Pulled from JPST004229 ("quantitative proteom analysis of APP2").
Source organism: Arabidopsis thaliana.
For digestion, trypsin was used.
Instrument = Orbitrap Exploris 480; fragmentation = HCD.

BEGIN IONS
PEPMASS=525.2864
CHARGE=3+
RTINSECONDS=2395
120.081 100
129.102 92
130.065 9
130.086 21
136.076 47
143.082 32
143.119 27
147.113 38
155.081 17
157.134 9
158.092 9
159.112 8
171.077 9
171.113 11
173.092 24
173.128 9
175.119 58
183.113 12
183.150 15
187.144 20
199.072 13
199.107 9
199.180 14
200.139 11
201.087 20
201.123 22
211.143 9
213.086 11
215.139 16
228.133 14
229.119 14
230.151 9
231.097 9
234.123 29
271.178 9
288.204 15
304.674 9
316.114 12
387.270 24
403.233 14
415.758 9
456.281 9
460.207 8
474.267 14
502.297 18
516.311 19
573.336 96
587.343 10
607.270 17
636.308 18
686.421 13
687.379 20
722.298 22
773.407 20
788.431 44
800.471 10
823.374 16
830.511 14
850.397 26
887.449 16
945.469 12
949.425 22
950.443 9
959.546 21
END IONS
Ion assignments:
147.113	y1 +K
502.297	y4 +NQL
830.511	y7 +SLK
415.758	y7++
959.546	y8 +E
587.343	y10++ +TI
143.082	b2 +AA
129.102	y1-H2O
130.086	y1-NH3
Proposed sequence: AAEETIESLKNQLK
How sure: 90%
PTMs: none | Intensity explained: 19% | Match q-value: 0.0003 | Neutral mass: 1572.837 Da
Probably co-isolated: KIVDSTENLGEVLR, 3+, precursor 524.96. Ions: y1 175.119, y2 288.204, y3 387.270, b4 456.281, y4 516.311, y5 573.336, y6 686.421, b7 773.407, b8 887.449